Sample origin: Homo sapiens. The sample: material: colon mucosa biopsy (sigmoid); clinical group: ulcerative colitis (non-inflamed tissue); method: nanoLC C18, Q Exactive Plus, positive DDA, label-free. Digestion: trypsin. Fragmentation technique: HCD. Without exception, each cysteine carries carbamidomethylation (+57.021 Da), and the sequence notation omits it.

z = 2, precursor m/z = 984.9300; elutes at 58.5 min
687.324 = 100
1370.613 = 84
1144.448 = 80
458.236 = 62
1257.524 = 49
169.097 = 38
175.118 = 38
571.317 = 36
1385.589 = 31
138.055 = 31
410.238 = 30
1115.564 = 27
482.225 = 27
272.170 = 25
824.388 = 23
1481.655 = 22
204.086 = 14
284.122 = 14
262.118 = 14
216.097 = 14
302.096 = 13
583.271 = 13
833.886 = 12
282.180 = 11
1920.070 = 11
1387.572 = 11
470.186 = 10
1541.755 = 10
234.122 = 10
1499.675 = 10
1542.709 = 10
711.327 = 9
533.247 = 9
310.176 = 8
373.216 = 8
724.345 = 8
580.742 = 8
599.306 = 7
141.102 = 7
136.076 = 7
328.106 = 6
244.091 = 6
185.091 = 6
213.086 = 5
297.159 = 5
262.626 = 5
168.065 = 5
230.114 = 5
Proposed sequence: GEDPALQICCHPGCTPR isolated at M+1
Estimated confidence: very likely
Mods: only the fixed ones; Elemental formula: C79H126N26O27S3; Bonds covered: 11 of 16; Source protein: Arylsulfatase A (ARSA, P15289); Observed mass: 1967.845 Da (M+1 peak)
Peak assignments: PA-CO internal at 141.102 | PA internal at 169.097 | y1 at 175.118 | DP-CO internal at 185.091 | DP internal at 213.086 | y2 at 272.170 | PAL internal at 282.180 | DPA internal at 284.122 | b3 at 302.096 | y3 at 373.216 | PALQ internal at 410.238 | b5 at 470.186 | y4 at 533.247 | b6 at 583.271 | y6 at 687.324 | b7 at 711.327 | y7 at 824.388 | y14++ at 833.886 | y9 at 1144.448 | y10 at 1257.524 | y11 at 1385.589 | y12-NH3 at 1481.655